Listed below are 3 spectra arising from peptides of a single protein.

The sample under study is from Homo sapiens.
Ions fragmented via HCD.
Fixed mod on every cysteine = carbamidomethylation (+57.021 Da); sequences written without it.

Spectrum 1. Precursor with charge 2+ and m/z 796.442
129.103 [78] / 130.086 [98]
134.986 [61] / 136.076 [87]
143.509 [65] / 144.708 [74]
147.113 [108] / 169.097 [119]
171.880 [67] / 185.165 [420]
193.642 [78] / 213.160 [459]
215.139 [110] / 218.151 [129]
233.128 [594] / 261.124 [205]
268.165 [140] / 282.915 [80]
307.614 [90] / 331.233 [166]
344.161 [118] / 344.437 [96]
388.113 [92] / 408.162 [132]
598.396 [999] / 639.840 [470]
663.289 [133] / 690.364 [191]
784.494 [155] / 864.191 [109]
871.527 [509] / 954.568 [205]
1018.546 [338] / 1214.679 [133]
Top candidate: VLTPYM(+15.99)SSVPAVIAK, probability 99%
Annotation: 129.103 (y1-H2O), 130.086 (y1-NH3), 136.076 (imm(Y)), 147.113 (y1), 169.097 (internal PA), 185.165 (a2), 213.160 (b2), 215.139 (internal LT), 218.151 (y2), 233.128 (internal PY-CO), 261.124 (internal PY), 268.165 (internal VPA), 331.233 (y3), 408.162 (internal PYM(+15.99)), 598.396 (y6), 639.840 (y12++), 690.364 (y13++), 784.494 (y8), 871.527 (y9), 954.568 (y10-CH4SO), 1018.546 (y10), 1214.679 (y12-CH4SO)

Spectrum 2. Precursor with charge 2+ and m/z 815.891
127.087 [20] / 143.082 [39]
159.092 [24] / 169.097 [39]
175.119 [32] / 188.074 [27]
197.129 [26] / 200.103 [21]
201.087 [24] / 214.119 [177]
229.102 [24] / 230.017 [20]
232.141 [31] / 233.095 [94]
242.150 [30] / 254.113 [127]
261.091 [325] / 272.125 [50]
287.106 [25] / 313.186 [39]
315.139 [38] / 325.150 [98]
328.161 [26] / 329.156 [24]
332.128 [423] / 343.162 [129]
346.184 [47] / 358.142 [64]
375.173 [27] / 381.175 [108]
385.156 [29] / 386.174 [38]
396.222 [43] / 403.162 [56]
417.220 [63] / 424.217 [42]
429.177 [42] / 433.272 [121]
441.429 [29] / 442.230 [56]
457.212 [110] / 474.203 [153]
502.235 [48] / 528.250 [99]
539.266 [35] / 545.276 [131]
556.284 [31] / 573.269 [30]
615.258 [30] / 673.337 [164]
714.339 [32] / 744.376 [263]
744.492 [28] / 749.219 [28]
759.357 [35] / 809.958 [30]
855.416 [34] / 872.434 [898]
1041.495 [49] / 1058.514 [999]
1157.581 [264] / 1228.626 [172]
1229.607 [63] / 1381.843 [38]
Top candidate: MEAAAVWGAAQQANGR, probability 99%
Annotation: 143.082 (internal AA), 159.092 (imm(W)), 175.119 (y1), 200.103 (internal AQ), 201.087 (internal EA), 214.119 (internal AAA), 232.141 (y2), 233.095 (a2), 242.150 (internal AAV), 254.113 (internal EAA-H2O), 261.091 (b2), 272.125 (internal EAA), 313.186 (internal AAAV), 328.161 (internal AQQ), 329.156 (y3-NH3), 332.128 (b3), 343.162 (internal EAAA), 346.184 (y3), 375.173 (a4), 385.156 (b4-H2O), 403.162 (b4), 417.220 (y4), 474.203 (b5), 528.250 (y5-NH3), 545.276 (y5), 573.269 (b6), 673.337 (y6), 744.376 (y7), 759.357 (b7), 855.416 (y9-NH3), 872.434 (y9), 1041.495 (y10-NH3), 1058.514 (y10), 1157.581 (y11), 1228.626 (y12)

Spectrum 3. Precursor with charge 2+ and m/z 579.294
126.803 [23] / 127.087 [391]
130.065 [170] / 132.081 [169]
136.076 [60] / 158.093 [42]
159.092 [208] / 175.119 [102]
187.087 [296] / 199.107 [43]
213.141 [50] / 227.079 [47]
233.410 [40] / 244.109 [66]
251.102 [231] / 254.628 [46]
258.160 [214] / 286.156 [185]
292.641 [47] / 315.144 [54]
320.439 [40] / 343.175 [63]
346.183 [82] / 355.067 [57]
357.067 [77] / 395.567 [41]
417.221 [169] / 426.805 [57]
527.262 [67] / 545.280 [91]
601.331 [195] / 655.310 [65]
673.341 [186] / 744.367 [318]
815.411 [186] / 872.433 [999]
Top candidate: VWGAAQQANGR, probability 99%
Annotation: 158.093 (y1-NH3), 159.092 (imm(W)), 175.119 (y1), 244.109 (internal WG), 258.160 (a2), 286.156 (b2), 315.144 (internal WGA), 343.175 (b3), 346.183 (y3), 417.221 (y4), 545.280 (y5), 673.341 (y6), 744.367 (y7), 815.411 (y8), 872.433 (y9)

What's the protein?
Melanopsin (OPN4, Q9UHM6).

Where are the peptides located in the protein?
VLTPYMSSVPAVIAK (326-340), MEAAAVWGAAQQANGR (423-438), VWGAAQQANGR (428-438).

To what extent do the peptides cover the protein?
6% (31 of 478 residues).